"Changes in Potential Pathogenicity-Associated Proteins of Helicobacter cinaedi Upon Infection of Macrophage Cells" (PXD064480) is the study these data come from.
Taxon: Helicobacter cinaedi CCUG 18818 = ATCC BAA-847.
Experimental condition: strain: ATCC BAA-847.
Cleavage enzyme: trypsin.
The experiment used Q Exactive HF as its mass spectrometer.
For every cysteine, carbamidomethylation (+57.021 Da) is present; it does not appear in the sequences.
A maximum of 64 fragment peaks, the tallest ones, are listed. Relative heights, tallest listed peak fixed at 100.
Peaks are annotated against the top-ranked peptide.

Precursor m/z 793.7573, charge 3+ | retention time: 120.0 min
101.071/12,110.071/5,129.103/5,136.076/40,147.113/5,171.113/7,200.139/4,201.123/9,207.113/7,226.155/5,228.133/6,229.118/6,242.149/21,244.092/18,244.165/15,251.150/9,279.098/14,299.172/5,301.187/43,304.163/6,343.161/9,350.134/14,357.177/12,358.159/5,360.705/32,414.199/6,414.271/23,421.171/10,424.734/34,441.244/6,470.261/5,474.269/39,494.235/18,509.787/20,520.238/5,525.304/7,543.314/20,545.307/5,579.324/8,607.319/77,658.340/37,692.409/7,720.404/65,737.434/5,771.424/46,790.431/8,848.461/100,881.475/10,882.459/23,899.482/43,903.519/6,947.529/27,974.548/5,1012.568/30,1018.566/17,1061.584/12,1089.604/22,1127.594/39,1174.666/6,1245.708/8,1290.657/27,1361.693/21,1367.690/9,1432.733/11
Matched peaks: 147.113 y1 +K | 244.165 y2 +P | 301.187 y3 +G | 414.271 y4 +L | 543.314 y5 +E | 658.340 y6 +D | 771.424 y7 +I | 899.482 y8 +Q | 1012.568 y9 +I | 1127.594 y10 +D | 1290.657 y11 +Y | 1361.693 y12 +A | 1432.733 y13 +A | 251.150 b2 +HL | 494.235 b4 +QD | 607.319 b5 +L | 304.163 b5 2+ | 720.404 b6 +I | 360.705 b6 2+ | 848.461 b7 +Q | 424.734 b7 2+ | 947.529 b8 +V | 474.269 b8 2+ | 1018.566 b9 +A | 509.787 b9 2+ | 1089.604 b10 +A | 545.307 b10 2+ | 1367.690 b12 +YD | 129.103 y1-H2O | 226.155 y2-H2O | 525.304 y5-H2O | 881.475 y8-H2O | 882.459 y8-NH3 | 441.244 y8-H2O 2+ | 579.324 a5 | 692.409 a6 | 171.113 int. VA | 200.139 int. QV-CO | 201.123 int. DL-CO | 228.133 int. QV | 229.118 int. DL | 242.149 int. LQ | 244.092 int. QD | 279.098 int. YD | 299.172 int. QVA | 350.134 int. AYD | 357.177 int. LQD | 358.159 int. IDE | 421.171 int. AAYD | 470.261 int. LQDL | 520.238 int. YDIQ | 101.071 imm. Q | 110.071 imm. H | 136.076 imm. Y
Sequence: HLQDLIQVAAYDIQIDELGPK (prob. 0.99)
Modifications: none | Formula: C107H171N27O34 | Theoretical neutral mass: 2378.2482 Da | Error: +0.8 ppm | Intensity explained: 94% | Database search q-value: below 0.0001 | Source protein: Zinc ribbon domain protein (HCBAA847_0271, A0AAI8ML17) | Position in protein: 4-24 | Protein's organism: Helicobacter cinaedi | Neutral mass: 2378.250 Da